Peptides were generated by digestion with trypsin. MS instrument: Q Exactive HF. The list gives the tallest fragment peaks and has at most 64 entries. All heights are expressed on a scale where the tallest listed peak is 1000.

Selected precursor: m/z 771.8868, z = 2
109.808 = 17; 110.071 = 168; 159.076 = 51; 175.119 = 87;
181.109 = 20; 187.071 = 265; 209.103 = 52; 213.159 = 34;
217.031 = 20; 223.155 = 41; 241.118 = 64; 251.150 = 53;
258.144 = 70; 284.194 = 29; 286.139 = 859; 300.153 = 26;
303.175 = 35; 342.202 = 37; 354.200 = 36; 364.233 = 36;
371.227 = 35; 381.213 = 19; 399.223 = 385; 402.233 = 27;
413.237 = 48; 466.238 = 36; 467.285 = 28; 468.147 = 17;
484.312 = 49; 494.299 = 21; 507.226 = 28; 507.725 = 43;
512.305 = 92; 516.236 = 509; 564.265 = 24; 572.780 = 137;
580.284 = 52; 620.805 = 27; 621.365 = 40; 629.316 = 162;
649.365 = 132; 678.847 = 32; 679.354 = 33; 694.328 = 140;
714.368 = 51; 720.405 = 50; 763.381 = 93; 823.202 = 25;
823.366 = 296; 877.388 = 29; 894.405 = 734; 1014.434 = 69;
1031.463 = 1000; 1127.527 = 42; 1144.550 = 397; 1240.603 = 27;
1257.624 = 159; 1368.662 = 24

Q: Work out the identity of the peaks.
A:
y1+ +R 175.119
y2+ +Q 303.175
y3+ +Y 466.238
y4+ +N 580.284
y5+ +N 694.328
y6+ +E 823.366
y7+ +A 894.405
y8+ +H 1031.463
y8++ 516.236
y9+ +L 1144.550
y9++ 572.780
y10+ +L 1257.624
y10++ 629.316
y11++ +V 678.847
y12++ +A 714.368
b2+ +DA 187.071
b3+ +V 286.139
b4+ +L 399.223
b5+ +L 512.305
b6+ +H 649.365
b7+ +A 720.405
b11+ 1240.603
b11++ 620.805
b12+ +Q 1368.662
y7-NH3+ 877.388
y8-NH3+ 1014.434
y8-H2O++ 507.226
y8-NH3++ 507.725
y9-NH3+ 1127.527
y9-NH3++ 564.265
b4-H2O+ 381.213
b5-H2O+ 494.299
a2+ 159.076
a3+ 258.144
a4+ 371.227
a5+ 484.312
precursor-NH3++ 763.381
int. HA-CO 181.109
int. HA 209.103
int. VL 213.159
int. LH-CO 223.155
int. LH 251.150
int. AVL 284.194
int. LLH 364.233
immonium H 110.071
y11++ iso1 679.354

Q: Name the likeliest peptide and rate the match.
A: DAVLLHAENNYQR (high)

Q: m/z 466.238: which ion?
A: Assignment for m/z 466.238: y3+, i.e. the last 3 residues (YQR), charge 1+.

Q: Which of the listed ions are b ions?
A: b2, b3, b4, b5, b6, b7, b11 and b12.

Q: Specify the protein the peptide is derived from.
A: Spore membrane component (BATR1942_09340, A0ABM5LYI6), residues 29 to 41.